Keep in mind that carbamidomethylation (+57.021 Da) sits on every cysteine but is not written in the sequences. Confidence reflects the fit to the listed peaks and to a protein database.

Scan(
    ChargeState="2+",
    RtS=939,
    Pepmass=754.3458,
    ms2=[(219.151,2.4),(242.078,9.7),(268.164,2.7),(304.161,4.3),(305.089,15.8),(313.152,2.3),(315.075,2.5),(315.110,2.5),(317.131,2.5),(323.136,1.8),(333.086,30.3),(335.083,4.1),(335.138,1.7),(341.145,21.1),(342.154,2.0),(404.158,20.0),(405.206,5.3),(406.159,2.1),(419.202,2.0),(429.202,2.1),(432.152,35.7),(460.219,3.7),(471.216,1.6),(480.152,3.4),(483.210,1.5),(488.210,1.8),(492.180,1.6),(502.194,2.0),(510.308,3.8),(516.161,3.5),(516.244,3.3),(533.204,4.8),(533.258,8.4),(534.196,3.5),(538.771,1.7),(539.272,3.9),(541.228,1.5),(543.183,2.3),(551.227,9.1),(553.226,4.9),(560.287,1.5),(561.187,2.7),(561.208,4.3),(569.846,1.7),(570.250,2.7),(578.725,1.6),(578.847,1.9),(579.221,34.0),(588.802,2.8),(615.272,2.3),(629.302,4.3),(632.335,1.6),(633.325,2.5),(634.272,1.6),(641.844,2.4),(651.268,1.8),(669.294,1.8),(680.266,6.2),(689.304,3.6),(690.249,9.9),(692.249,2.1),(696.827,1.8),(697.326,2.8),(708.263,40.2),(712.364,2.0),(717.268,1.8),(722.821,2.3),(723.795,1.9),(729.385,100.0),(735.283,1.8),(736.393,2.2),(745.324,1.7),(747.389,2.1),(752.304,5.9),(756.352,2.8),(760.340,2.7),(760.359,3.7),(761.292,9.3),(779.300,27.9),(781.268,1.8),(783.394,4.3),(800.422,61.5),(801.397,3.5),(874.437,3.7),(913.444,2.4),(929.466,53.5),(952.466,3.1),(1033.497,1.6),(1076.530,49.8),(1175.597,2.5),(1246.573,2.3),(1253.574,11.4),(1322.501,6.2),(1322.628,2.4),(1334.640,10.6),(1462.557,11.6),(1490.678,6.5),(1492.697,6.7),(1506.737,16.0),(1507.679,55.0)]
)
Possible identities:
1. N(deam)GCVFEAPVQTER - confident, 99%
Modified residues: deamidation on N1; Chemical formula: C63H98N18O23S; Calculated mass: 1506.6773 Da; Mass error: -0.2 ppm; Matched intensity: 70%; Protein's organism: Akkermansia muciniphila
Ions assigned: 268.164 (internal APV), 304.161 (y2), 305.089 (a3), 315.075 (b3-H2O), 333.086 (b3), 404.158 (a4), 405.206 (y3), 432.152 (b4), 516.244 (y4-NH3), 533.258 (y4), 538.771 (y9^2+), 551.227 (a5), 561.208 (b5-H2O), 579.221 (b5), 632.335 (y5), 680.266 (a6), 690.249 (b6-H2O), 696.827 (y12^2+), 697.326 (y12^2+ isotope), 708.263 (b6), 712.364 (y6-NH3), 729.385 (y6), 761.292 (b7-H2O), 779.300 (b7), 783.394 (y7-NH3), 800.422 (y7), 929.466 (y8), 1076.530 (y9), 1175.597 (y10), 1507.679 (prec)

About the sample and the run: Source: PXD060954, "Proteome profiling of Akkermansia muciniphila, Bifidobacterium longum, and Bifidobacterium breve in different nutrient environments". The sample analysed here came from Akkermansia muciniphila ATCC BAA-835. The sample: strain: ATCC BAA-835; treatment: monoculture; medium: BHI base medium; material: cell pellet; time: 24 h. Enzyme: trypsin. Mass spectrometer: timsTOF Pro.